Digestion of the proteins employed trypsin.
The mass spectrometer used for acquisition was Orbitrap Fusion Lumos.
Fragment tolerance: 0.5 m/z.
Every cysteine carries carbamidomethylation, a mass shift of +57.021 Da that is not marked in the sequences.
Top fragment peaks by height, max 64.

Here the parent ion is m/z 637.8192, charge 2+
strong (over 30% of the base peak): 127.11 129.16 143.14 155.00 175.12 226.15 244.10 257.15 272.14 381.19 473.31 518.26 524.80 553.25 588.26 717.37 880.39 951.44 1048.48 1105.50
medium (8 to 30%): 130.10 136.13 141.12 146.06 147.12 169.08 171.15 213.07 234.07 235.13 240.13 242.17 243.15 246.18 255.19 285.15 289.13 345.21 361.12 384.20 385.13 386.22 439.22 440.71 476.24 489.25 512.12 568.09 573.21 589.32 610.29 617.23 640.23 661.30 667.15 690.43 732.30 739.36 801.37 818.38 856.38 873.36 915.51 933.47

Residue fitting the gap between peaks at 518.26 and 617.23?
gap=98.97; residue=valine (V); residue mass=99.07

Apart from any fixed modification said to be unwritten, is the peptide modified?
The answer is no.

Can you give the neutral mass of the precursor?
1273.624 Da. Working: subtract the proton mass 1.00728 from the m/z, then multiply by 2.

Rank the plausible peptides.
QCIQQVHFSK
Posterior probability: 99%

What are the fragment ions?
- 129.16: y1-H2O+
- 147.12: y1+
- 234.07: y2+
- 272.14: b2-NH3+
- 289.13: b2+
- 381.19: y3+
- 384.20: b3-H2O+
- 512.12: b4-H2O+
- 518.26: y4+
- 617.23: y5+
- 640.23: b5-H2O+
- 739.36: b6-H2O+
- 856.38: y7-NH3+
- 873.36: y7+

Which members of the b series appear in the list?
b2.

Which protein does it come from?
Uncharacterized HTH-type transcriptional regulator YciT (yciT, P76034), residues 153 to 162.

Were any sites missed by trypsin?
The peptide contains none.

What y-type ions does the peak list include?
y1, y2, y3, y4, y5 and y7.